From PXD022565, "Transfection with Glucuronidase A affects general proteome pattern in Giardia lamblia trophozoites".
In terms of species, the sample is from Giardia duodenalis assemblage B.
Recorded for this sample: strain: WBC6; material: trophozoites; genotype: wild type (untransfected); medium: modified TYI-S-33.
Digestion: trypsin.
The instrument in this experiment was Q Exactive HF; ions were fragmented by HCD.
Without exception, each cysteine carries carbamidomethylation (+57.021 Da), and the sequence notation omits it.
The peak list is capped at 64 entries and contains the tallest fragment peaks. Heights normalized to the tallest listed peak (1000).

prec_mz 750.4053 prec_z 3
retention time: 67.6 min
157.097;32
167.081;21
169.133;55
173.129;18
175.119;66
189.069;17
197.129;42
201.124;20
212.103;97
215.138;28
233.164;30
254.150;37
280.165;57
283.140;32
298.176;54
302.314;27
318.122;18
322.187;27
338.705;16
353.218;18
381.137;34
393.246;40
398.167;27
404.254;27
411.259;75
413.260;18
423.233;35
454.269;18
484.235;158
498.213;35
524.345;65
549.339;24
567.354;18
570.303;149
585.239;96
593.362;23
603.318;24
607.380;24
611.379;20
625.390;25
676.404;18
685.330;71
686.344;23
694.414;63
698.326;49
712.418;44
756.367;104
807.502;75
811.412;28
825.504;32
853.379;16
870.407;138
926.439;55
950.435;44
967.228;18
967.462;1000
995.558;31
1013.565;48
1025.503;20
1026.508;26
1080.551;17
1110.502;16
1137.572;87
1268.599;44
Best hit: GVPVTIITSLMGIPNADFTFR, very strong, 99%
Mods: none; Calculated monoisotopic mass: 2248.1926 Da; Source protein: Uridine phosphorylase/ UPL-1 (QR46_0968, A0A132NY51); Taxon: Giardia duodenalis; Order taken from the database: G1-V2, I7-L10
Annotated peaks:
175.12: y1+
322.19: y2+
423.23: y3+
570.30: y4+
685.33: y5+
756.37: y6+
870.41: y7+
967.46: y8+
484.24: y8++
1080.55: y9+
1137.57: y10+
1268.60: y11+
157.10: b2+
254.15: b3+
353.22: b4+
454.27: b5+
567.35: b6+
853.38: y7-NH3+
950.44: y8-NH3+
549.34: b6-H2O+
169.13: internal-VP-CO
173.13: internal-VT-CO
189.07: internal-MG
197.13: internal-VP
201.12: internal-VT
212.10: internal-PN
215.14: internal-TI
280.17: internal-PVT-H2O
283.14: internal-PNA
298.18: internal-PVT
398.17: internal-PNAD
411.26: internal-PVTI
524.35: internal-PVTII
625.39: internal-PVTIIT